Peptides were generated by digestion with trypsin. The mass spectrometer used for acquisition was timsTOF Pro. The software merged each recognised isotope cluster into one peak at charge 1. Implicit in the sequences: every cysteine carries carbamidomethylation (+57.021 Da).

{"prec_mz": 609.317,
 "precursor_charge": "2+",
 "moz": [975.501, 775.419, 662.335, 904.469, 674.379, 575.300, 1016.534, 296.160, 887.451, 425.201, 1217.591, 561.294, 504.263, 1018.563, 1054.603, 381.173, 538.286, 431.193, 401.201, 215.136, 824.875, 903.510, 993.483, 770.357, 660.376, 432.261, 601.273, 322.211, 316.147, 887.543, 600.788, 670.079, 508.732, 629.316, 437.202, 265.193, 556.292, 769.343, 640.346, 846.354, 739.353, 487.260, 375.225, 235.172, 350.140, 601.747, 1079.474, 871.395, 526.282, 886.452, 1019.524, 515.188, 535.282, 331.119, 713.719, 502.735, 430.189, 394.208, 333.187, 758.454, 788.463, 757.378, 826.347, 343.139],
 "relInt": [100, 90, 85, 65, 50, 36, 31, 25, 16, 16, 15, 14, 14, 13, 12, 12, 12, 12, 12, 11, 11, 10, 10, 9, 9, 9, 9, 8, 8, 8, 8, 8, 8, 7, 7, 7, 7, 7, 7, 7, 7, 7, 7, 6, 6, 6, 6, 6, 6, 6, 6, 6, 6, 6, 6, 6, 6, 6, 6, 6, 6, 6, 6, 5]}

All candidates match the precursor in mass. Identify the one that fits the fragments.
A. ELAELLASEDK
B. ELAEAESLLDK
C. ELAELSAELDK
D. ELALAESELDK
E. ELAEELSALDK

ELAELSAELDK (C).

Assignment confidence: secure, 99%
Ions assigned:
215.136  a2
296.160  b3-H2O
375.225  y3
401.201  int AELS
425.201  b4-H2O
504.263  y4
538.286  b5-H2O
556.292  b5
575.300  y5
662.335  y6
775.419  y7
886.452  y8-H2O
887.451  y8-NH3
904.469  y8
975.501  y9